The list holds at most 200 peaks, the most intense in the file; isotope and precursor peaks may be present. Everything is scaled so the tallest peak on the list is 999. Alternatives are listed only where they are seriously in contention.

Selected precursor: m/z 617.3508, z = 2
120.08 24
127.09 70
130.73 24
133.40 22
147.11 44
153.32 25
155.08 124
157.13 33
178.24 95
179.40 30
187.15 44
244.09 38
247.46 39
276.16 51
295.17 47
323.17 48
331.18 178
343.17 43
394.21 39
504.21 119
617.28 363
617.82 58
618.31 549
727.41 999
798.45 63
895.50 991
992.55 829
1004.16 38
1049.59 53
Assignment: LAGPPAPSPSLAR
Confidence in the match: 0.90
Modified residues: none
Formula: C55H92N16O16
Calculated monoisotopic mass: 1232.6877 Da
Matched intensity: 62%
Bond coverage: 4 of 12
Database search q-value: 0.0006
Protein: Exocyst complex component Sec8 (LOC113495324, A0A7E5VNP9)
Residues: 431-443
Protein's organism: Trichoplusia ni
Observed mass: 1232.687 Da
Fragment annotation:
GP-CO internal 127.09
GP internal 155.08
a2 157.13
AGPP internal 323.17
y7 727.41
y8 798.45
y9 895.50
y10 992.55

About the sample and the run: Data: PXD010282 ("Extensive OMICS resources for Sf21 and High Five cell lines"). The study covers Spodoptera frugiperda and Trichoplusia ni. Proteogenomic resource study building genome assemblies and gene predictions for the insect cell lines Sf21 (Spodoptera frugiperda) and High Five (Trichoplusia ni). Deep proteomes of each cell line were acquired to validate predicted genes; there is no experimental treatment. Recorded for this sample: strain: High Five; material: cells; extract: tryptic peptides, high pH reversed-phase prefractionated; method: MaxQuant Andromeda peak list, HCD FTMS. Digested with trypsin. The software merged each recognised isotope cluster into one peak at charge 1.